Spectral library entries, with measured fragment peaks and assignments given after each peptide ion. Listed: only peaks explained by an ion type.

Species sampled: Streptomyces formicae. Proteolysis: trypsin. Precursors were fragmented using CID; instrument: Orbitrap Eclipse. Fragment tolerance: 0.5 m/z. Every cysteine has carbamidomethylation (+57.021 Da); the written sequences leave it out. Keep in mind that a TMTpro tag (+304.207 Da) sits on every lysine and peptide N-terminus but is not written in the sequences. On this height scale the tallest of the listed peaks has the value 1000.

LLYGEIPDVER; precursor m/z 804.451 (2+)
[390.29,138] [a1]
[403.23,564] [y3]
[404.09,47] [y3 iso1]
[418.29,590] [b1]
[503.38,44] [a2]
[518.32,30] [y4]
[531.37,435] [b2]
[598.33,102] [y5-NH3]
[615.37,389] [y5]
[666.46,48] [a3]
[694.50,374] [b3]
[728.43,472] [y6]
[729.38,113] [y6 iso1]
[751.42,89] [b4]
[795.47,135] [precursor-H2O 2+]
[852.56,66] [a5]
[857.41,48] [y7]
[880.50,623] [b5]
[881.39,62] [b5 iso1]
[914.45,423] [y8]
[915.47,85] [y8 iso1]
[993.62,716] [b6]
[1077.56,707] [y9]
[1078.55,162] [y9 iso1]
[1190.66,1000] [y10]
[1191.62,137] [y10 iso1]
[1205.71,929] [b8]
[1206.66,125] [b8 iso1]
[1304.73,112] [b9]
[1433.91,278] [b10]
Chance of being right: 99%